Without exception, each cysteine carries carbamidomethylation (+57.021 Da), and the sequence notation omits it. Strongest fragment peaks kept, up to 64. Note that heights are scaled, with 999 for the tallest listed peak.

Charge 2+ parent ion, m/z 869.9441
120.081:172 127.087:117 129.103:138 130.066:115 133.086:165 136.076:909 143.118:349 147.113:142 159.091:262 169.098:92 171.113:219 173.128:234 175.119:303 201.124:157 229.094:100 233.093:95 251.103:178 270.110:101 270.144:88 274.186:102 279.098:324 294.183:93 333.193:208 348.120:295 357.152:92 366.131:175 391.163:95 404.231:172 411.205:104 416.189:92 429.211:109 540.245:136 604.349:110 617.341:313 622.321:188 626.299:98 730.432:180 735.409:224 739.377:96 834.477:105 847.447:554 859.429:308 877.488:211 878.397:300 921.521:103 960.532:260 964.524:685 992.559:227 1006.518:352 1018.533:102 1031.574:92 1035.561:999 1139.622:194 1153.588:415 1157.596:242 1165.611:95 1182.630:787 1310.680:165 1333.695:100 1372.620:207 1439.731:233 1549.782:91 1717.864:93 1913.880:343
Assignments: 175.119: y1 +R | 274.186: y2 +V | 877.488: y6 | 964.524: y7 +S | 1035.561: y8 +A | 1182.630: y9 +F | 1310.680: y10 +Q | 201.124: b2 +SL | 429.211: b4 +NN | 1018.533: y8-NH3 | 1165.611: y9-NH3 | 411.205: b4-H2O | 540.245: b5-NH3 | 173.128: a2 | 357.152: internal NNQ | 120.081: immonium F
Assignment: SLNNQFASFIDK[+100.0160]VR (85%); something unlisted (15%)
Modified residues: succinylation on K12 | Molecular formula: C77H119N21O25 | Error: +2.9 ppm | Share of listed intensity explained: 31% | Neutral mass: 1737.874 Da | Order not fixed by the main ion series: S1-L2, F9-K12

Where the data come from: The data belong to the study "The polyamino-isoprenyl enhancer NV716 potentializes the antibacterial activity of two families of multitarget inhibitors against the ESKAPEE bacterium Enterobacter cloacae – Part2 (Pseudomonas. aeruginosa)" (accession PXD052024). The biological material was derived from Pseudomonas aeruginosa BWHPSA046. Target proteins of the cyclophostin/cyclipostin analog inhibitor probe CyC32yne were captured from a total lysate of Pseudomonas aeruginosa PAO1 by click-chemistry activity-based protein profiling. Probe-treated lysate was compared with a DMSO control lysate by label-free proteomics. The proteins were cleaved with trypsin. The spectra were recorded on Q Exactive Plus. Where isotope peaks gave a fragment's charge, it was converted to its singly charged m/z.